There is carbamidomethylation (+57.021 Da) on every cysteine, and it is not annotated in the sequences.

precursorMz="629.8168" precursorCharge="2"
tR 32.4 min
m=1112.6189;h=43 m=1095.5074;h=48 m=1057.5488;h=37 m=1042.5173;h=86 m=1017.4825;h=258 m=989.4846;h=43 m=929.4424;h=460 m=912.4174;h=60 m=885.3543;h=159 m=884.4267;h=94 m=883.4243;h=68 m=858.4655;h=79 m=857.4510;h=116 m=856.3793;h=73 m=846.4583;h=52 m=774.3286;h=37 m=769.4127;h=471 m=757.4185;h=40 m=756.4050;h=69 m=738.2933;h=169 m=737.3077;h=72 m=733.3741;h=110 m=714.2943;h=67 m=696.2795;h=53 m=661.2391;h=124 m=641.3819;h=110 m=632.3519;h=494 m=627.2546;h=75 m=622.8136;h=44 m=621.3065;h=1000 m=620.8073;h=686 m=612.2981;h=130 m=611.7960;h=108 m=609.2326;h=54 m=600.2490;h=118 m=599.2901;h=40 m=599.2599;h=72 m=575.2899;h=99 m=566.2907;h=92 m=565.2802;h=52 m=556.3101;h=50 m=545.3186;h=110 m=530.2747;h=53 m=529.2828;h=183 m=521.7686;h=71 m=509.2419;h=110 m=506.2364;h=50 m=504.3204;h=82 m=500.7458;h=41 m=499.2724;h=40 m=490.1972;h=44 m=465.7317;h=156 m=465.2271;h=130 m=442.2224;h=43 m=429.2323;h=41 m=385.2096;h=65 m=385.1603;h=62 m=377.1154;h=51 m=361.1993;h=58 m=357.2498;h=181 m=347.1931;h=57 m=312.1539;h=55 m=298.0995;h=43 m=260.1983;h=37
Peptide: QICTDHFPLK, 50%; else QICTDHFPIK, 50%
Fragment matches for the first candidate:
- 621.3065: precursor-NH3(2+)
- 620.8073: precursor-H2O(2+)
- 1017.4825: y8
- 357.2498: y3
- 738.2933: b6-NH3
- 885.3543: b7-NH3
- 600.2490: b5-H2O
- 857.4510: y7
- 641.3819: y5
- 509.2419: y8(2+)
- 504.3204: y4
- 737.3077: b6-H2O
- 756.4050: y6
- 385.1603: b3-NH3
- 377.1154: CTD internal
- 1095.5074: b9-NH3
- 490.1972: ICTD internal
- 429.2323: y7(2+)
- 260.1983: y2

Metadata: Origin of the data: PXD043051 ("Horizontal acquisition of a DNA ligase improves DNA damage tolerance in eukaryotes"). Species sampled: Adineta vaga. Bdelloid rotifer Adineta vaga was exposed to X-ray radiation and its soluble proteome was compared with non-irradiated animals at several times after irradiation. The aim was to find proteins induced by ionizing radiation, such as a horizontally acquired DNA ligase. The sample: material: whole animal soluble protein extract. The proteins were cleaved with trypsin. Acquired on timsTOF Pro.